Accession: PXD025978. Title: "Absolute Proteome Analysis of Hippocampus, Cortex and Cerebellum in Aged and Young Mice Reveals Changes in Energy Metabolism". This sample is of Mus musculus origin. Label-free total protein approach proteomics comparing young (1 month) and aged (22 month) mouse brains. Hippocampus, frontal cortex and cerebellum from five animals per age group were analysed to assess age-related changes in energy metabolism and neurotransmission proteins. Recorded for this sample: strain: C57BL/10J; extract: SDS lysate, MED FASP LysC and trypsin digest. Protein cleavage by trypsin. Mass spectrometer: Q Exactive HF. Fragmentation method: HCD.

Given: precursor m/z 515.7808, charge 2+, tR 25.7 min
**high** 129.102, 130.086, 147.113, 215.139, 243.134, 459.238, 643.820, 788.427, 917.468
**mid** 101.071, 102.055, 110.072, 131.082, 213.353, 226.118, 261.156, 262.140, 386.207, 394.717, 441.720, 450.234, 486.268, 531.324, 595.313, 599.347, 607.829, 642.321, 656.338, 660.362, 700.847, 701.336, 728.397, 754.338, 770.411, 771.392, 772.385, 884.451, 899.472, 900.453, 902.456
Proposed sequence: IEQERIDK 0.50; IEQERLDK 0.50
Leucine and isoleucine cannot be told apart here.
Neutral mass: 1029.547 Da
What each peak is (top candidate):
- 101.071: Q immonium
- 102.055: E immonium
- 129.102: y1-H2O
- 130.086: y1-NH3
- 147.113: y1
- 215.139: a2
- 243.134: b2
- 262.140: y2
- 386.207: y6-NH3²⁺
- 394.717: y6²⁺
- 450.234: y7-H2O²⁺
- 459.238: y7²⁺
- 531.324: y4
- 656.338: b5
- 660.362: y5
- 770.411: y6-H2O
- 788.427: y6
- 884.451: b7
- 917.468: y7